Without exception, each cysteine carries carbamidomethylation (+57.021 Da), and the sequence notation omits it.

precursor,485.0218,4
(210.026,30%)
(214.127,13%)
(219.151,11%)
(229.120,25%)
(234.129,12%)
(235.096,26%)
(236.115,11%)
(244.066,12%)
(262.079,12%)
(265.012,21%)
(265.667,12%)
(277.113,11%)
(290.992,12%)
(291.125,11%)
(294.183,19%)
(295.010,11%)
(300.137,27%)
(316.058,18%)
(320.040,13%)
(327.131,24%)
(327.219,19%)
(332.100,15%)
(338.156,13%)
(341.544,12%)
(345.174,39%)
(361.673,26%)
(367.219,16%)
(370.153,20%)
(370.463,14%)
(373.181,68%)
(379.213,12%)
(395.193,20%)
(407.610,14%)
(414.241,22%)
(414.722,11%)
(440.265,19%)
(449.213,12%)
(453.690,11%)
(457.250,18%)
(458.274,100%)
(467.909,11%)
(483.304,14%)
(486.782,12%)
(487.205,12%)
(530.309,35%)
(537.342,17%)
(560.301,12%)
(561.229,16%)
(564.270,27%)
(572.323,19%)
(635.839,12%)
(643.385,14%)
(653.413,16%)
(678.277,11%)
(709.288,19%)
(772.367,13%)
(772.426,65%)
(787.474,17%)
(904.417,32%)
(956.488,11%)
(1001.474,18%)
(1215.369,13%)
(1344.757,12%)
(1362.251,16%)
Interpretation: RGIIVNVIAPHAETAM(+15.99)TK
Reliability: 90%
Modifications: oxidation on M16
Formula: C84H145N25O25S
Error: +0.9 ppm
Bond coverage: 6 of 17
Protein: Peroxisomal hydratase-dehydrogenase-epimerase (FOX2, Q02207)
Species: Saccharomyces cerevisiae
Observed mass: 1936.058 Da
Order not shown by the fragments: R1-G2, I4-N6, V7-A9, H11-A15, M16-K18
Ions assigned:
(210.026,30%) unknown
(214.127,13%) b2
(219.151,11%) unknown
(229.120,25%) unknown
(234.129,12%) unknown
(235.096,26%) unknown
(236.115,11%) unknown
(244.066,12%) unknown
(262.079,12%) unknown
(265.012,21%) unknown
(265.667,12%) unknown
(277.113,11%) unknown
(290.992,12%) unknown
(291.125,11%) unknown
(294.183,19%) unknown
(295.010,11%) unknown
(300.137,27%) unknown
(316.058,18%) unknown
(320.040,13%) unknown
(327.131,24%) unknown
(327.219,19%) b3
(332.100,15%) unknown
(338.156,13%) unknown
(341.544,12%) unknown
(345.174,39%) unknown
(361.673,26%) unknown
(367.219,16%) unknown
(370.153,20%) unknown
(370.463,14%) unknown
(373.181,68%) unknown
(379.213,12%) unknown
(395.193,20%) y3
(407.610,14%) unknown
(414.241,22%) unknown
(414.722,11%) unknown
(440.265,19%) unknown
(449.213,12%) y4-NH3
(453.690,11%) unknown
(457.250,18%) unknown
(458.274,100%) unknown
(467.909,11%) unknown
(483.304,14%) unknown
(486.782,12%) unknown
(487.205,12%) unknown
(530.309,35%) unknown
(537.342,17%) unknown
(560.301,12%) unknown
(561.229,16%) unknown
(564.270,27%) unknown
(572.323,19%) unknown
(635.839,12%) unknown
(643.385,14%) unknown
(653.413,16%) b6
(678.277,11%) unknown
(709.288,19%) unknown
(772.367,13%) unknown
(772.426,65%) unknown
(787.474,17%) unknown
(904.417,32%) y8
(956.488,11%) unknown
(1001.474,18%) y9
(1215.369,13%) unknown
(1344.757,12%) unknown
(1362.251,16%) unknown

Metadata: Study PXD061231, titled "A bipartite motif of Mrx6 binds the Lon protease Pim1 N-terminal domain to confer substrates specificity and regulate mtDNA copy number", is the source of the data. Sample origin: Saccharomyces cerevisiae. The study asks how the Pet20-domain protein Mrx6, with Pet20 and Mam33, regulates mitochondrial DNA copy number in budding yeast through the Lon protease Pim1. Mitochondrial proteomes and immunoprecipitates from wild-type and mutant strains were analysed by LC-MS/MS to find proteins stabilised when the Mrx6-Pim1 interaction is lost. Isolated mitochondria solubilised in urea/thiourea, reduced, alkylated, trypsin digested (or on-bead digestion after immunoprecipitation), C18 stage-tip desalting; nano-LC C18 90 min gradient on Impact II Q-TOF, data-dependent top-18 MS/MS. Experimental condition: material: mitochondria. Cleavage enzyme: trypsin. The instrument in this experiment was impact II. Processing: isotope clusters collapsed and converted to charge 1; other peaks left as measured.